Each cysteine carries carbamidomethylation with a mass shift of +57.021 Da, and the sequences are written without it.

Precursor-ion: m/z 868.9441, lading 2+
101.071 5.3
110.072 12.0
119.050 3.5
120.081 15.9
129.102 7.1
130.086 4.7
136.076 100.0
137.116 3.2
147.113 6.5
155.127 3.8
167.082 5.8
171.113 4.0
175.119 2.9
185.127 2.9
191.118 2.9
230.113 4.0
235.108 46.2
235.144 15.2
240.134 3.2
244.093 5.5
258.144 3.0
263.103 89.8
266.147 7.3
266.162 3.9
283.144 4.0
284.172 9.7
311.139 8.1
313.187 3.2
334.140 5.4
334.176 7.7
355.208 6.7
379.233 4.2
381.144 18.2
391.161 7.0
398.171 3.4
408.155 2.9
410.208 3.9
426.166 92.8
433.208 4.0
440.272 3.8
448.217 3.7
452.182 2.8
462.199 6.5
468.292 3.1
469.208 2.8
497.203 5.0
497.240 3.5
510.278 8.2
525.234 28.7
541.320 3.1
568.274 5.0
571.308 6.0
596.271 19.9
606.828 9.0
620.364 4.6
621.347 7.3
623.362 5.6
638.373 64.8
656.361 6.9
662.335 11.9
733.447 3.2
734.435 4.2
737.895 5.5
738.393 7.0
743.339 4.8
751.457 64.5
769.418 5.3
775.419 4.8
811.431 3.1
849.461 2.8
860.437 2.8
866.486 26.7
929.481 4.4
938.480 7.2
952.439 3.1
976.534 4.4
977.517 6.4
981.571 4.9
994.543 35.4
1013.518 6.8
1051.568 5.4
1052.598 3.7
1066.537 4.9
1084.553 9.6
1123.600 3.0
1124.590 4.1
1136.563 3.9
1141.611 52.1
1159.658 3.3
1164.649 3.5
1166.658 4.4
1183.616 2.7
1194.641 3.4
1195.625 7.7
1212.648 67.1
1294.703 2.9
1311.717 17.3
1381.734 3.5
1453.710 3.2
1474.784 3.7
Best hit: DFYVAFQDLPTRHK 99%
Chemical formula: C81H117N21O22
Share of listed intensity explained: 81%
Backbone bonds with an ion: 13 of 13
Protein's organism: Homo sapiens
Precursor neutral mass: 1735.874 Da
Peak assignments: 101.071 is imm(Q), 110.072 is imm(H), 120.081 is imm(F), 129.102 is y(1)-H2O, 130.086 is y(1)-NH3, 136.076 is imm(Y), 147.113 is y(1), 171.113 is internal-VA, 235.108 is a(2), 244.093 is internal-QD, 263.103 is b(2), 266.162 is y(2)-H2O, 283.144 is internal-FY-CO, 284.172 is y(2), 311.139 is internal-FY, 334.176 is internal-YVA, 355.208 is internal-PTR, 391.161 is internal-FQD, 398.171 is a(3), 408.155 is b(3)-H2O, 410.208 is internal-FYV, 426.166 is b(3), 440.272 is y(3), 462.199 is internal-AFQD, 468.292 is internal-LPTR, 497.240 is a(4), 525.234 is b(4), 541.320 is y(4), 568.274 is a(5), 571.308 is y(9)(2+), 596.271 is b(5), 606.828 is y(10)(2+), 620.364 is y(5)-H2O, 621.347 is y(5)-NH3, 638.373 is y(5), 656.361 is y(11)(2+), 733.447 is y(6)-H2O, 734.435 is y(6)-NH3, 737.895 is y(12)(2+), 738.393 is y(12)(2+) 13C, 743.339 is b(6), 751.457 is y(6), 811.431 is y(13)(2+), 849.461 is y(7)-NH3, 866.486 is y(7), 976.534 is y(8)-H2O, 977.517 is y(8)-NH3, 994.543 is y(8), 1123.600 is y(9)-H2O, 1124.590 is y(9)-NH3, 1141.611 is y(9), 1194.641 is y(10)-H2O, 1195.625 is y(10)-NH3, 1212.648 is y(10), 1311.717 is y(11), 1453.710 is b(12), 1474.784 is y(12)

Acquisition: Species sampled: Homo sapiens. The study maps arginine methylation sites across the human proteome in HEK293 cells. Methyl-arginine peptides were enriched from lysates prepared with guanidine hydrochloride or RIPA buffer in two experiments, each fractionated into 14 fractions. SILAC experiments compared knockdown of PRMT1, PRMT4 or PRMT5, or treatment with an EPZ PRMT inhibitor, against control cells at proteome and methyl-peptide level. Sample conditions: strain: HEK293; material: cells; extract: total proteome; method: SILAC labelling; fraction: 04. Enzymatic digestion was performed using trypsin. Fragmentation | HCD.